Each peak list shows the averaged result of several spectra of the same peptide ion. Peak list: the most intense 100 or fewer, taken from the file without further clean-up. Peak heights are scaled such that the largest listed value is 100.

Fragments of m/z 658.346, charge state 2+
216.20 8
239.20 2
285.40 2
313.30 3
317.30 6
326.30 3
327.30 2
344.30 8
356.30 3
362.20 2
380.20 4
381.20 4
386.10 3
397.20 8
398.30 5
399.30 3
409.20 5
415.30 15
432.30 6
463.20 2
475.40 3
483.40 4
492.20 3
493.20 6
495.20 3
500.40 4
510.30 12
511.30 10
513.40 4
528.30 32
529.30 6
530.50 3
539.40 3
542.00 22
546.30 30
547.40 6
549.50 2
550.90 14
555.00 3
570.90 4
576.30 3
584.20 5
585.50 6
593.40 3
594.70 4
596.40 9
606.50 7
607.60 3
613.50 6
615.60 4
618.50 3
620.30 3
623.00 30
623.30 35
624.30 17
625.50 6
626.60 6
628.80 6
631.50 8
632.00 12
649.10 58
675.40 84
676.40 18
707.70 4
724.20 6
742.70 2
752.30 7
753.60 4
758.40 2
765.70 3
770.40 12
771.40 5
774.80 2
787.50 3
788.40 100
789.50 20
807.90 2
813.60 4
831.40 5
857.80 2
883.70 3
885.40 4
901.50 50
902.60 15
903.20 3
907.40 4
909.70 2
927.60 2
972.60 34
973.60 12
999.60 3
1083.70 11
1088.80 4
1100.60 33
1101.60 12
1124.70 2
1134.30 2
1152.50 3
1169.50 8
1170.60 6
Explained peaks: 216.20: b2, 317.30: y3, 344.30: b3, 397.20: b4-H2O, 415.30: b4, 432.30: y4, 510.30: b5-H2O, 528.30: b5, 542.00: y10-H2O(2+), 546.30: y5, 547.40: y5 13C, 550.90: y10(2+), 623.30: b6-H2O, 649.10: parent-H2O(2+), 675.40: y6, 676.40: y6 13C, 770.40: b7, 788.40: y7, 789.50: y7 13C, 901.50: y8, 902.60: y8 13C, 972.60: y9, 973.60: y9 13C, 999.60: b9, 1100.60: y10, 1101.60: y10 13C, 1152.50: b11-NH3, 1169.50: b11, 1170.60: b11 13C
Proposed sequence: SQQALIENDGLK
Confidence in the match: 99%
Mods: none
Share of listed intensity explained: 67%
Backbone bonds with an ion: 9 of 11

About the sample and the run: In terms of species, the sample is from Schizosaccharomyces pombe. Fragmentation mode: CID. Fragment tolerance: 0.5 m/z.